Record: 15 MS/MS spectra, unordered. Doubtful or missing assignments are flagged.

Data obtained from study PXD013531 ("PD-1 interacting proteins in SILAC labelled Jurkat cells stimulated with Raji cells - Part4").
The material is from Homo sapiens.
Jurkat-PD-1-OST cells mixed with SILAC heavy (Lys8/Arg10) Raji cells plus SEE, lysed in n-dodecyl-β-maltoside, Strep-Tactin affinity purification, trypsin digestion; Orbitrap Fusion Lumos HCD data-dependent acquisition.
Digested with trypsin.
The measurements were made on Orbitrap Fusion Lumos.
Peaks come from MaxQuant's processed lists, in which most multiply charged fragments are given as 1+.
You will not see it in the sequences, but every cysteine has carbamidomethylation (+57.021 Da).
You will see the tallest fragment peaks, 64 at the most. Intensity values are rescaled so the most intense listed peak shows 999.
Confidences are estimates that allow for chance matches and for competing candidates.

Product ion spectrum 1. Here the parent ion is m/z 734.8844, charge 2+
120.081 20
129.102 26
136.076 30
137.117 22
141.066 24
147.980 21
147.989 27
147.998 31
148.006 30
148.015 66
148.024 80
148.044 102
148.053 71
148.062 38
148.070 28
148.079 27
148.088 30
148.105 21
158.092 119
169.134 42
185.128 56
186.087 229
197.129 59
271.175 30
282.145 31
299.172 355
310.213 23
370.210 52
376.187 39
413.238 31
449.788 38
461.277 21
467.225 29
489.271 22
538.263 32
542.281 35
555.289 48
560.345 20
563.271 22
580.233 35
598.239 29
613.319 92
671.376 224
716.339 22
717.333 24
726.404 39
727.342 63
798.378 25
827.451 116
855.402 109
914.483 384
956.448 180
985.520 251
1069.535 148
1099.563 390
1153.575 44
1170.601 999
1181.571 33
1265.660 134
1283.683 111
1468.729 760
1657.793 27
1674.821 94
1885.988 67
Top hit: NAIANASTLAEVER[Label:13C(6)15N(4)] 99%
Chemical formula: C54[13C]6H103N15[15N]4O23; Mass error: -1.0 ppm
Explained peaks: a2 158.092, y1 185.128, b2 186.087, a3 271.175, b3-17 282.145, b3 299.172, b4 370.210, y3 413.238, b5-17 467.225, b6-17 538.263, y4 542.281, b6 555.289, y5 613.319, y6 726.404, y7 827.451, y8 914.483, y9 985.520, y10 1099.563, y11-17 1153.575, y11 1170.601, y12 1283.683

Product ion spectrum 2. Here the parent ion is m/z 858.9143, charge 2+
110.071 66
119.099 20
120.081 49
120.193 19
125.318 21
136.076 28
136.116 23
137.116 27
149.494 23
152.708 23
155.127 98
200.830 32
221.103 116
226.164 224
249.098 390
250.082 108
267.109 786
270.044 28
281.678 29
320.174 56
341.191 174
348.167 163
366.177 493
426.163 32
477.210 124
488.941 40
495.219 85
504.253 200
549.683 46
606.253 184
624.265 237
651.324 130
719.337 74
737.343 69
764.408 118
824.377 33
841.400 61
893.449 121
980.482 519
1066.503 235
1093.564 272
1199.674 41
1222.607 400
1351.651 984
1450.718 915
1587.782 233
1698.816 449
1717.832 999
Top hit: EHVEEISELFYDAK[Label:13C(6)15N(2)] 99%
Chemical formula: C71[13C]6H113N15[15N]2O27; Mass error: +0.4 ppm
Explained peaks: imm. H 110.071, imm. F 120.081, imm. Y 136.076, y1-18 137.116, y1 155.127, y2 226.164, b2-18 249.098, b2 267.109, y3 341.191, b3-18 348.167, b3 366.177, internal FYD 426.163, b8^2 477.210, b4 495.219, y4 504.253, b5-18 606.253, b5 624.265, y5 651.324, b6-18 719.337, b6 737.343, y6 764.408, b7 824.377, y7 893.449, y8 980.482, b9 1066.503, y9 1093.564, y10 1222.607, y11 1351.651, y12 1450.718, y13 1587.782

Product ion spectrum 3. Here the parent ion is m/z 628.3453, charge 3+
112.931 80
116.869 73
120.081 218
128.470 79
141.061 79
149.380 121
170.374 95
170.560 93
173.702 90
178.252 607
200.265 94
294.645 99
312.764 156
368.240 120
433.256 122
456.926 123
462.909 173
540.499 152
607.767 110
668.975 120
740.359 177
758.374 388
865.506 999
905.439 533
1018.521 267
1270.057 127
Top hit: R[Label:13C(6)15N(4)]VDFETFLPMLQAVAK[Label:13C(6)15N(2)] 60%
Explained peaks: imm. F 120.081, y8^2 433.256, b6-18 740.359, b6 758.374, y8 865.506, b7 905.439, b8 1018.521

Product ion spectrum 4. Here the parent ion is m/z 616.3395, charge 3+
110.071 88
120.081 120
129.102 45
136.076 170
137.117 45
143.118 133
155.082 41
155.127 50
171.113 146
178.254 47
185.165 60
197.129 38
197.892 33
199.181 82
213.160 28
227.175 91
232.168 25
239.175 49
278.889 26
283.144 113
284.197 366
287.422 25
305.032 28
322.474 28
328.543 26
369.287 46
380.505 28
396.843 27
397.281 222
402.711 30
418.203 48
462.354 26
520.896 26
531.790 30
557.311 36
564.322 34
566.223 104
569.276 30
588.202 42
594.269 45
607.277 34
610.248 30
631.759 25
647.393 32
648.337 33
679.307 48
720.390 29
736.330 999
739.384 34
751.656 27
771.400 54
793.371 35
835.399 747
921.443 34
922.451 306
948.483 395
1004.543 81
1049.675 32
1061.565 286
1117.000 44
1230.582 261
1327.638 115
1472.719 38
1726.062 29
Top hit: RSSQRAVLLVGLCDSGK isolated at M+1 70%
Explained peaks: y1-18 129.102, internal AV-28 143.118, internal AV 171.113, internal VL-28 185.165, internal LL-28 199.181, internal VL 213.160, internal LL 227.175, internal AVL 284.197, internal AVLL 397.281, y8^2 418.203, y5 566.223, y6 679.307, y7 736.330, y8 835.399, y9 948.483, y10 1061.565

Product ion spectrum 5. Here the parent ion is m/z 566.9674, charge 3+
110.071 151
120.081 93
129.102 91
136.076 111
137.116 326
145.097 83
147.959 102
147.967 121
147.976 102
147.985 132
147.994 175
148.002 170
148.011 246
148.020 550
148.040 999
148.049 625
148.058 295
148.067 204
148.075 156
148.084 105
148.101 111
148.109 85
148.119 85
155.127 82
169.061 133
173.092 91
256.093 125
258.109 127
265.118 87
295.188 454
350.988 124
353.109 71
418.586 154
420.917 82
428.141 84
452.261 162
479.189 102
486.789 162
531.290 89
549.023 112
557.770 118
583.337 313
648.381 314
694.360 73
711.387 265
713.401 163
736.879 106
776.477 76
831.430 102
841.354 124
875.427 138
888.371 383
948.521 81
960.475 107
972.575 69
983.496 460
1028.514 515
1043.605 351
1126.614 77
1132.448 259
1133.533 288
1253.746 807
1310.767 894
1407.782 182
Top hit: EGSDGPLATSK[Label:13C(6)15N(2)]PVPAEK[Label:13C(6)15N(2)] 99%
Chemical formula: C60[13C]12H119N15[15N]4O27; Mass error: -0.2 ppm
Explained peaks: y1-18 137.116, y1 155.127, b2-18 169.061, b3-18 256.093, b5-18 428.141, y4 452.261, y9^2 486.789, y6 648.381, y14^2 713.401, y9 972.575, y10 1043.605, y12 1253.746, y13 1310.767, y14-18 1407.782

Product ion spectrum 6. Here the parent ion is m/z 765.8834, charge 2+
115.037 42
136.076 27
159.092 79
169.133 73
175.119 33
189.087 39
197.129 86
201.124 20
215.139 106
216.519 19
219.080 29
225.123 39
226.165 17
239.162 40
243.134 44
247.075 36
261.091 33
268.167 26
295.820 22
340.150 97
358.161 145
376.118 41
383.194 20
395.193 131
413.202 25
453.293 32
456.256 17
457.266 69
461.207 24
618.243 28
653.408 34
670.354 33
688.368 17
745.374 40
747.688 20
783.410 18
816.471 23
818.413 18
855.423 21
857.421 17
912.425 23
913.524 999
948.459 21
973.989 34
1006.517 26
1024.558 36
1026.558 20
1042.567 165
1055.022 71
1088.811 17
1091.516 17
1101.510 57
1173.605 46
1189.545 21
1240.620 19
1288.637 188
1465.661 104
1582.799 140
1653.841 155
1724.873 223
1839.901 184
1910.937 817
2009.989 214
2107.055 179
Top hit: ELDMEPYTVAGVAK[Label:13C(6)15N(2)] 99%
Chemical formula: C61[13C]6H107N13[15N]2O23S; Mass error: -0.3 ppm
Explained peaks: imm. Y 136.076, a2 215.139, b2-18 225.123, y2 226.165, b2 243.134, b3-18 340.150, b3 358.161, internal DME 376.118, y5 453.293, y9^2 457.266, b5 618.243, y7 653.408, y8 816.471, y9 913.524, y10-18 1024.558, y10 1042.567, y11 1173.605, y12 1288.637

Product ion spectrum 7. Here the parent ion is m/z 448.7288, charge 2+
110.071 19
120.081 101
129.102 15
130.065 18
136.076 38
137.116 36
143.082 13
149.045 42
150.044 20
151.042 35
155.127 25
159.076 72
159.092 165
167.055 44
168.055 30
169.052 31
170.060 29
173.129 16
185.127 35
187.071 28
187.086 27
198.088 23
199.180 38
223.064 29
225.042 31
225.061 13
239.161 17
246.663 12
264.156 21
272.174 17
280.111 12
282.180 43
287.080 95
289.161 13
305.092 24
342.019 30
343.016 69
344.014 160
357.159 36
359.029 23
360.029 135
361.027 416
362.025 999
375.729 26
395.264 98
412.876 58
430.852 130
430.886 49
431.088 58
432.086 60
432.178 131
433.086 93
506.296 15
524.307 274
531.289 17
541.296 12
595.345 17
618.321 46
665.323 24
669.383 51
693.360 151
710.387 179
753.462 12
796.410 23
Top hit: DAWEIPR[Label:13C(6)15N(4)] 99%
Chemical formula: C34[13C]6H59N7[15N]4O12; Mass error: +0.3 ppm
Explained peaks: a2 159.076, imm. W 159.092, y1 185.127, b2 187.071, y2 282.180, y3 395.264, y4-18 506.296, y4 524.307, y5-17 693.360, y5 710.387

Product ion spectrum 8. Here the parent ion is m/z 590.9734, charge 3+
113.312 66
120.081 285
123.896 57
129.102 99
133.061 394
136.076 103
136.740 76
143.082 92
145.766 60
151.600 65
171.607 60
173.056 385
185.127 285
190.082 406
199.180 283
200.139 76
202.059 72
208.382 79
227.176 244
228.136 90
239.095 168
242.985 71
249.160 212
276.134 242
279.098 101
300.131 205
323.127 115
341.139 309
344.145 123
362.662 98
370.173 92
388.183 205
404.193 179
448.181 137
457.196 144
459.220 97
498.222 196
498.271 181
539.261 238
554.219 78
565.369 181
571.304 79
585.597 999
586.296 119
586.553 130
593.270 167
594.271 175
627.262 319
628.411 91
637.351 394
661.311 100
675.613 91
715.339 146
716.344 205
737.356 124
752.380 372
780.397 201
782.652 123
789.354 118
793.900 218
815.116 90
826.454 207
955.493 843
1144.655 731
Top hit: TR[Label:13C(6)15N(4)]DDEPVCGR[Label:13C(6)15N(4)]PLGIR[Label:13C(6)15N(4)] 99%
Chemical formula: C53[13C]18H121N13[15N]12O24S; Mass error: -0.1 ppm
Explained peaks: y1 185.127, b6^2 362.662, b4 498.222, y5 565.369, b5 627.262, y11^2 637.351, b13^2 737.356, y13^2 752.380, b14^2 793.900, y10 1144.655

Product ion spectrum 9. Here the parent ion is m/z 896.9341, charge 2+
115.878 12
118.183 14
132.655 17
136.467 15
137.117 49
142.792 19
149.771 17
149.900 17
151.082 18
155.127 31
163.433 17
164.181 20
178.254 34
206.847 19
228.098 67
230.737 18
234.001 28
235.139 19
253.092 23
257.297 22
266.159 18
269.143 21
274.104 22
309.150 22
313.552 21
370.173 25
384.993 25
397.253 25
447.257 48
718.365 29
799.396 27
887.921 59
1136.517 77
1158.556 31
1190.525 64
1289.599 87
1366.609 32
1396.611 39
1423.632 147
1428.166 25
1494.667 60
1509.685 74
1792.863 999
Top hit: K[Label:13C(6)15N(2)]FGYVDFESAEDLEK[Label:13C(6)15N(2)] 99%
Chemical formula: C69[13C]12H117N13[15N]4O28; Mass error: -0.1 ppm
Explained peaks: y1-18 137.117, y1 155.127, y2-18 266.159, y3 397.253, b6 718.365, y7 799.396, parent-18^2 887.921, y10 1190.525, y11 1289.599, b12 1396.611, b13 1509.685, parent 1792.863

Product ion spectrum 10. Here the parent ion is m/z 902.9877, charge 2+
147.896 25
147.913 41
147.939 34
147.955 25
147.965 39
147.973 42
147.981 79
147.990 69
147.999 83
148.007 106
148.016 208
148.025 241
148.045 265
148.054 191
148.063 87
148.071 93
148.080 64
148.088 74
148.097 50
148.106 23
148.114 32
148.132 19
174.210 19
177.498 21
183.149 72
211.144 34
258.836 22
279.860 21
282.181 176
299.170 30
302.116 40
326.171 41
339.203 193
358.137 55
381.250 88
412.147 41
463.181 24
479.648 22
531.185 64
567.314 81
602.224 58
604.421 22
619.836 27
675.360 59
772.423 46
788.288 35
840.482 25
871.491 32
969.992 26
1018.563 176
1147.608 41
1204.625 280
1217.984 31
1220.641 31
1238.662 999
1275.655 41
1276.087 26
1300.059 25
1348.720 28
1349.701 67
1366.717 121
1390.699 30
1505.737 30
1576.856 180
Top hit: LDPIQPSDVLSLLDNR[Label:13C(6)15N(4)] 85%
Chemical formula: C72[13C]6H131N17[15N]4O27; Mass error: +0.1 ppm
Explained peaks: y2 299.170, b3 326.171, internal PIQ 339.203, b5 567.314, y11^2 619.836, y7 840.482, b11-18 1147.608, y11-18 1220.641, y11 1238.662, y12-18 1348.720, y12-17 1349.701, y12 1366.717, y14 1576.856

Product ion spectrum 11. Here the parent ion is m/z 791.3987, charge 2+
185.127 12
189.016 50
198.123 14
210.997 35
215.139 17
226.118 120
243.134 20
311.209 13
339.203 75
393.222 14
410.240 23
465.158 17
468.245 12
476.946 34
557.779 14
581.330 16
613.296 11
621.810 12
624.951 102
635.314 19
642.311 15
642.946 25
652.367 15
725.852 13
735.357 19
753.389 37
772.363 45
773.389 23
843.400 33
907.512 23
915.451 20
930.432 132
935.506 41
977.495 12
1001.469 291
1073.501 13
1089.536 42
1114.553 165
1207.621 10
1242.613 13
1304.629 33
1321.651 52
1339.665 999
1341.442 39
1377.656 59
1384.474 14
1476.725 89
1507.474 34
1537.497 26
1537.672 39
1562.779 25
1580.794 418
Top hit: LEPQIASASEYAHR[Label:13C(6)15N(4)] 99%
Chemical formula: C62[13C]6H106N16[15N]4O23; Mass error: +0.4 ppm
Explained peaks: y1 185.127, internal PQ-28 198.123, a2 215.139, internal PQ 226.118, b2 243.134, internal PQI 339.203, y3 393.222, internal PQIA 410.240, b4 468.245, y10^2 557.779, b5 581.330, y11-17^2 613.296, y11^2 621.810, b6 652.367, y13-18^2 725.852, y6 772.363, y7 843.400, y8 930.432, y9 1001.469, y10 1114.553, y11 1242.613, y12-18 1321.651, y12 1339.665

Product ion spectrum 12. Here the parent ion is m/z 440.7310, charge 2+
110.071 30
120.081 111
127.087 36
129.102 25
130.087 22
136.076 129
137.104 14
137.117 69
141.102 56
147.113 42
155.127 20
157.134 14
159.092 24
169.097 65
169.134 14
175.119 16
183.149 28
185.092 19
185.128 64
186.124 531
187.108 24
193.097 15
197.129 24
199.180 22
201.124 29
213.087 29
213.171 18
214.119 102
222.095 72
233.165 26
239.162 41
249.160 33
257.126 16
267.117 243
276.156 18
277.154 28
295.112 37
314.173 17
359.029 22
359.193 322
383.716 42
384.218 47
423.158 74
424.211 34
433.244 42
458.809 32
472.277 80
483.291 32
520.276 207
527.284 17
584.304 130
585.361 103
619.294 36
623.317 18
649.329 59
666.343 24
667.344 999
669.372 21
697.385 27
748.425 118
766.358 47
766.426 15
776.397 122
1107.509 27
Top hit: NVFSTFR[Label:13C(6)15N(4)] 99%
Chemical formula: C34[13C]6H59N7[15N]4O11; Mass error: -0.4 ppm
Explained peaks: imm. F 120.081, y1 185.128, a2 186.124, b2 214.119, y3 433.244, y4 520.276, y5-18 649.329, y5 667.344

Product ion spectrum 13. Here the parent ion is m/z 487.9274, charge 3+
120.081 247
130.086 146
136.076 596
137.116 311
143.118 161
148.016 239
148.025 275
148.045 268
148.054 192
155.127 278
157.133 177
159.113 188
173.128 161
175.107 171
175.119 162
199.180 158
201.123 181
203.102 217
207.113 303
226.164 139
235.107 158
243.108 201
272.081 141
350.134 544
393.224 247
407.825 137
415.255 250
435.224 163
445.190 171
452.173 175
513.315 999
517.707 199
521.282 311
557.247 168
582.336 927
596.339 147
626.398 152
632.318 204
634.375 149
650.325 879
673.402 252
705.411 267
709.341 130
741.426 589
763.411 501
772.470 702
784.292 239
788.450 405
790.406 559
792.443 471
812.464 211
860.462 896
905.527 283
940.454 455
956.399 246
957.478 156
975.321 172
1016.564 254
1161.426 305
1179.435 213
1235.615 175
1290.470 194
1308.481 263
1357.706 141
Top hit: NQWQLSADDLK[Label:13C(6)15N(2)]K[Label:13C(6)15N(2)] 85%
Chemical formula: C51[13C]12H100N14[15N]4O21; Mass error: +0.6 ppm
Explained peaks: y1-18 137.116, y1 155.127, b2 243.108, b4 557.247, y5 634.375, y6 705.411, y7 792.443, y8 905.527, y9-17 1016.564

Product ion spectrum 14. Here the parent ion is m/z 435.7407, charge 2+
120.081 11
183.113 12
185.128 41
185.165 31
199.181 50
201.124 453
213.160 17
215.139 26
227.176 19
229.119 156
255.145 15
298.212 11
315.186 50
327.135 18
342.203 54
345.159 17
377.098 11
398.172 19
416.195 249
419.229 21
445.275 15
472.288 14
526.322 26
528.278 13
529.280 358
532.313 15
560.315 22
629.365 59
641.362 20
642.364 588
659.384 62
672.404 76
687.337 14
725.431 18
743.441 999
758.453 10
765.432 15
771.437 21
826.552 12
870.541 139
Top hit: DILIACR[Label:13C(6)15N(4)] 99%
Chemical formula: C30[13C]6H65N7[15N]4O11S; Mass error: +0.0 ppm
Explained peaks: y1 185.128, internal IL-28 199.181, a2 201.124, internal IL 227.176, b2 229.119, internal LIA 298.212, b3 342.203, y2 345.159, y3 416.195, b5 526.322, y4 529.280, y5 642.364

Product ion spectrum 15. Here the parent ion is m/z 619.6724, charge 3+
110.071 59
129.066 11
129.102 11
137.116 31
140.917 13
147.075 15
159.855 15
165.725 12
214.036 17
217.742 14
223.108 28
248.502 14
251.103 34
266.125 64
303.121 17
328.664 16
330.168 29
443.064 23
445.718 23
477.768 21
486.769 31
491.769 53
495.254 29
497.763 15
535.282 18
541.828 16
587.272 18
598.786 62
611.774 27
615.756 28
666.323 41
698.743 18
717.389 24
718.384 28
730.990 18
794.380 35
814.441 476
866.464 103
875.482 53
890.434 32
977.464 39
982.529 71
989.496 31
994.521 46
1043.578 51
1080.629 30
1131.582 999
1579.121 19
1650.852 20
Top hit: K[Label:13C(6)15N(2)]K[Label:13C(6)15N(2)]EVDATSPAPSTSSTVK[Label:13C(6)15N(2)] 90%
Chemical formula: C59[13C]18H133N15[15N]6O30; Mass error: +0.0 ppm
Explained peaks: b2^2 137.116, b9-18^2 477.768, b9^2 486.769, y10^2 491.769, y11^2 535.282, y7 717.389, y8 814.441, b8 875.482, y10 982.529, b10 1043.578